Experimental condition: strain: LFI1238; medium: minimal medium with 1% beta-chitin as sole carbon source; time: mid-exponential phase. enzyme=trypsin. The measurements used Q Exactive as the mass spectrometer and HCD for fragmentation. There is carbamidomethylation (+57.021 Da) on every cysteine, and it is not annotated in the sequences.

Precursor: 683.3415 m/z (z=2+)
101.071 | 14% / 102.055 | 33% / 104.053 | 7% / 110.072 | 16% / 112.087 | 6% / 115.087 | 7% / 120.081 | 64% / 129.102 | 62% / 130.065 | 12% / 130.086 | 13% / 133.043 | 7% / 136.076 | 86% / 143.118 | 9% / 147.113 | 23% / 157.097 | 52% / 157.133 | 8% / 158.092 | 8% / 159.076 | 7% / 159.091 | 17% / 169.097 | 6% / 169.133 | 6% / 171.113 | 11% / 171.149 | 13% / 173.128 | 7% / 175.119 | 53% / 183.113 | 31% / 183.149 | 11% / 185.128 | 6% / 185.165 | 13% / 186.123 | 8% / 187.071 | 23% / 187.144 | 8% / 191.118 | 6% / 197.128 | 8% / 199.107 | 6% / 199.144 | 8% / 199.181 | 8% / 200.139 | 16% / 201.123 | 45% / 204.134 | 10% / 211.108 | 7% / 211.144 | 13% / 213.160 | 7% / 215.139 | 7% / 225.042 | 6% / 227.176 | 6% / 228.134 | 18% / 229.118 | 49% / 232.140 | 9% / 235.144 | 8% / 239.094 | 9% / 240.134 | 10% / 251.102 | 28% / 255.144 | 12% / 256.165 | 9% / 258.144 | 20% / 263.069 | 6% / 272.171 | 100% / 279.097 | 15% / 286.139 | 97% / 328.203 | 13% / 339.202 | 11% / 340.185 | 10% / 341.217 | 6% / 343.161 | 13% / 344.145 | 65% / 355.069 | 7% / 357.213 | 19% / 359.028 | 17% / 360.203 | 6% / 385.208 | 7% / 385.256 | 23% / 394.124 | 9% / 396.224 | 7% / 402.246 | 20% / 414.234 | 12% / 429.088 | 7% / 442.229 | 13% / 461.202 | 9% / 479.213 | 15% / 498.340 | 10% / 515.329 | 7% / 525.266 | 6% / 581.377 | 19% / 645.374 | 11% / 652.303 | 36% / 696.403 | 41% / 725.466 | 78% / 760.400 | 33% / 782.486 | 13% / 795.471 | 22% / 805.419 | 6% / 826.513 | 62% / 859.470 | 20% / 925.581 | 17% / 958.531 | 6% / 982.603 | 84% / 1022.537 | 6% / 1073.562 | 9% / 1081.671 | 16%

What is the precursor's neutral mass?
1364.668 Da = 2 × (m/z − 1.00728).

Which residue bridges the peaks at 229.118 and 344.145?
The separation is 115.027, consistent with aspartate (D) at residue mass 115.027.

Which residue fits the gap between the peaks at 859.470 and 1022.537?
Observed 163.067, residue mass 163.063, matched to tyrosine (Y).

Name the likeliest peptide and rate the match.
LDDYVDM(ox)IIPR - 99%

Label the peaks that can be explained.
mz,ion
272.171,y2
136.076,imm. Y
344.145,b3
175.119,y1
229.118,b2
201.123,a2
696.403,y6-CH4SO
760.400,y6
385.256,y3
795.471,y7-CH4SO
859.470,y7
581.377,y5-CH4SO
255.144,y2-NH3
645.374,y5
498.340,y4
1073.562,y9-CH4SO
394.124,internal-DDY
158.092,y1-NH3
104.053,imm. M
211.108,b2-H2O
958.531,y8-CH4SO
112.087,imm. R-NH3
1022.537,y8

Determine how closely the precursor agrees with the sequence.
The calculated m/z comes out at 683.3396, for an error of +2.8 ppm.

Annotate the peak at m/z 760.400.
The peak at m/z 760.400 belongs to y6, i.e. the last 6 residues (DMIIPR), charge 1+.

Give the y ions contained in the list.
y1, y2, y3, y4, y5, y6, y7 and y8.